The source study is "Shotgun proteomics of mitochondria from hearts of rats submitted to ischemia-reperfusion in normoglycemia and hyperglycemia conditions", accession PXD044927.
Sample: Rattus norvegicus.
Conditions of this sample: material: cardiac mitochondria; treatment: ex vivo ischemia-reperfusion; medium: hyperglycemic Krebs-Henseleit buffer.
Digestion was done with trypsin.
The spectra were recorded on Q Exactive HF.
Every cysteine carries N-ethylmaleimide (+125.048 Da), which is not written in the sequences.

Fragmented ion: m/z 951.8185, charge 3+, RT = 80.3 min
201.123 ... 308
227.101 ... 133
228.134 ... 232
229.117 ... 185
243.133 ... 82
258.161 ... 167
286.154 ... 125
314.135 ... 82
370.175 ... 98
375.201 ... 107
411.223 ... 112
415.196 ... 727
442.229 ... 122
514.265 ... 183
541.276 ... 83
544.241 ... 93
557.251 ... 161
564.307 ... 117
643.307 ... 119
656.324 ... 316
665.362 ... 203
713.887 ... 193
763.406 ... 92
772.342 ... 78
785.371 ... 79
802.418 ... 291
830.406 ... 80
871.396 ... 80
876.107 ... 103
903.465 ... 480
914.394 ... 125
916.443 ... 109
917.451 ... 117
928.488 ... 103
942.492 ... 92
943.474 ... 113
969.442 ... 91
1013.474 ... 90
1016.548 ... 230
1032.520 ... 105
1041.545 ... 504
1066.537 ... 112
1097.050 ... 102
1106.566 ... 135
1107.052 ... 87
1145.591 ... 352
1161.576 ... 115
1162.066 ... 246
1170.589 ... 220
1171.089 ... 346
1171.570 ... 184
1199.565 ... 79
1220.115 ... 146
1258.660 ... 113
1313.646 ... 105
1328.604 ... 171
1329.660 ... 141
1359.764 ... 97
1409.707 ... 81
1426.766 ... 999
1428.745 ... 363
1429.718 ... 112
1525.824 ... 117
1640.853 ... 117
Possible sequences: {"DIWVEEPESKDVPAIEITHTFLER": 0.99}
Modified residues: none; Calculated mass: 2852.4232 Da; Precursor error: +3.7 ppm; Intensity explained: 70%; Bond coverage: 16 of 23; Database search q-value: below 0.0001; Protein's organism: Rattus norvegicus; Stretches of unproven order: D1-I2, P7-E8, S9-K10, P13-A14, F21-R24
Identified fragments: a2 = 201.123, internal EP = 227.101, b2 = 229.117, internal IE = 243.133, y2-H2O = 286.154, internal PES = 314.135, internal PAIE = 411.223, b3 = 415.196, internal PESK = 442.229, b4 = 514.265, internal WVEE = 544.241, internal PESKD = 557.251, y4 = 564.307, b5 = 643.307, internal PESKDV = 656.324, y5 = 665.362, y12^2+ = 713.887, b6 = 772.342, y6 = 802.418, y7 = 903.465, y16^2+ = 928.488, y8 = 1016.548, y18^2+ = 1041.545, y19-H2O^2+ = 1097.050, y9 = 1145.591, y20-H2O^2+ = 1161.576, y20-NH3^2+ = 1162.066, y20^2+ = 1170.589, y20^2+ iso1 = 1171.089, y21^2+ = 1220.115, y10 = 1258.660, b11 = 1328.604, y12 = 1426.766, y13 = 1525.824, y14 = 1640.853